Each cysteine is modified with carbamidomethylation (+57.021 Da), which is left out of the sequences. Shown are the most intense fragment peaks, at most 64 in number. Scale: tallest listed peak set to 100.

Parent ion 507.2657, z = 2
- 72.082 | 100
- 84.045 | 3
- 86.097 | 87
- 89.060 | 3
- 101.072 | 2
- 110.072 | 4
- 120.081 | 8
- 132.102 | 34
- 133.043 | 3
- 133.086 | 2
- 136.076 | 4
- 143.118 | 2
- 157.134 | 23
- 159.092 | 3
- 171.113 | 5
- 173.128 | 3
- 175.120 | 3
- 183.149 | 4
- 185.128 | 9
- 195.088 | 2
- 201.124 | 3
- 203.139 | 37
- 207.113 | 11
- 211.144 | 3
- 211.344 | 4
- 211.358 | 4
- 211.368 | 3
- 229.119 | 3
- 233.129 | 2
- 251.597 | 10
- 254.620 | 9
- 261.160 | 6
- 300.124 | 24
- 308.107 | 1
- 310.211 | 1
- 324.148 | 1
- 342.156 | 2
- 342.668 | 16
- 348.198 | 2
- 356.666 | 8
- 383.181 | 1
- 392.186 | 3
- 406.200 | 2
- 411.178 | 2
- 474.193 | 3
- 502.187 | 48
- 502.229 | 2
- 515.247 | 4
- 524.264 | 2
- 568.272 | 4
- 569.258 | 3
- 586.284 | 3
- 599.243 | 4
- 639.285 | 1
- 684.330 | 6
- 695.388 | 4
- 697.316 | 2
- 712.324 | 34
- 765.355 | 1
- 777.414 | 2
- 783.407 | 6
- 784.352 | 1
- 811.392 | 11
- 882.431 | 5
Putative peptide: HGFCPLVAL [99%]
Mods: only the fixed ones
Monoisotopic mass: 1012.5164 Da
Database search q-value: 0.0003
Source protein: Long-chain acyl-[acyl-carrier-protein] reductase (sll0209, Q55687)
Organism: Synechocystis sp.
Stretches of unproven order: H1-G2
Annotated peaks:
- 72.082 | 100 Imm-V
- 84.045 | 3 unknown
- 86.097 | 87 Imm-L/I
- 89.060 | 3 unknown
- 101.072 | 2 unknown
- 110.072 | 4 Imm-H
- 120.081 | 8 Imm-F
- 132.102 | 34 y1
- 133.043 | 3 Imm-C(cam)
- 133.086 | 2 unknown
- 136.076 | 4 unknown
- 143.118 | 2 internal VA-CO
- 157.134 | 23 unknown
- 159.092 | 3 unknown
- 171.113 | 5 internal VA
- 173.128 | 3 unknown
- 175.120 | 3 unknown
- 183.149 | 4 internal PL-CO
- 185.128 | 9 y2-H2O
- 195.088 | 2 b2
- 201.124 | 3 unknown
- 203.139 | 37 y2
- 207.113 | 11 unknown
- 211.144 | 3 internal PL
- 211.344 | 4 unknown
- 211.358 | 4 unknown
- 211.368 | 3 unknown
- 229.119 | 3 unknown
- 233.129 | 2 unknown
- 251.597 | 10 b4++
- 254.620 | 9 unknown
- 261.160 | 6 unknown
- 300.124 | 24 b5++
- 308.107 | 1 internal FC
- 310.211 | 1 internal PLV
- 324.148 | 1 b3-H2O
- 342.156 | 2 b3
- 342.668 | 16 unknown
- 348.198 | 2 unknown
- 356.666 | 8 b6++
- 383.181 | 1 unknown
- 392.186 | 3 unknown
- 406.200 | 2 b7++
- 411.178 | 2 unknown
- 474.193 | 3 a4
- 502.187 | 48 b4
- 502.229 | 2 unknown
- 515.247 | 4 unknown
- 524.264 | 2 unknown
- 568.272 | 4 unknown
- 569.258 | 3 unknown
- 586.284 | 3 unknown
- 599.243 | 4 b5
- 639.285 | 1 unknown
- 684.330 | 6 a6
- 695.388 | 4 unknown
- 697.316 | 2 unknown
- 712.324 | 34 b6
- 765.355 | 1 unknown
- 777.414 | 2 unknown
- 783.407 | 6 unknown
- 784.352 | 1 unknown
- 811.392 | 11 b7
- 882.431 | 5 b8

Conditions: Biological source: Synechocystis sp. PCC 6803 substr. GT-I. Protein digestion was performed with trypsin. Instrument = Q Exactive HF; fragmentation = HCD.